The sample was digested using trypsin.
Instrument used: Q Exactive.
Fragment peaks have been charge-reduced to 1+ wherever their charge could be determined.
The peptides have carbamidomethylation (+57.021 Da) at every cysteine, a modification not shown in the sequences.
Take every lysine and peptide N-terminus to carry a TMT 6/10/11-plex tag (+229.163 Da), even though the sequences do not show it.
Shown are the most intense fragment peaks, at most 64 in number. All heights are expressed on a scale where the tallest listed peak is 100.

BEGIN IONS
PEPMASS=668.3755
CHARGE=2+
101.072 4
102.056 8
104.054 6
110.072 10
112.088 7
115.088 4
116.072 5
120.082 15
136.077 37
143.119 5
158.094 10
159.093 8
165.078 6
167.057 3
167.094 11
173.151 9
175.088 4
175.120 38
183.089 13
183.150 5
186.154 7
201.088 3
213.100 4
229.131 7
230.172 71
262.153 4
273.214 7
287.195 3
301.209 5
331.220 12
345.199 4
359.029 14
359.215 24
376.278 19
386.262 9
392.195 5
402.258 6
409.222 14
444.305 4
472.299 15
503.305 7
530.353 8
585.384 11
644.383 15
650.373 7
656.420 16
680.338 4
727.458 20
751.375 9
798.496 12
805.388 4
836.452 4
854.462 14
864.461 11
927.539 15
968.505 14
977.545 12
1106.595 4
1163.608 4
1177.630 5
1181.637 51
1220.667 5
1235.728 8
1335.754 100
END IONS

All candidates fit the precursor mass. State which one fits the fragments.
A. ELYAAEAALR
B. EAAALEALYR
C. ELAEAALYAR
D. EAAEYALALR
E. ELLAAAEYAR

ELLAAAEYAR, labeled E.

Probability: 0.99
Ion assignments: precursor 1335.75 | intact tag 230.17 | y1 175.12 | imm. Y 136.08 | b1 359.22 | b5 727.46 | b4 656.42 | b7 927.54 | b2 472.30 | y3 409.22 | b6 798.50 | a1 331.22 | y9 977.55 | y8 864.46 | b3 585.38 | y1-NH3 158.09 | y7 751.38 | imm. E 102.06 | imm. R-NH3 112.09 | y2-NH3 229.13 | y3-NH3 392.20 | y6 680.34 | a2 444.31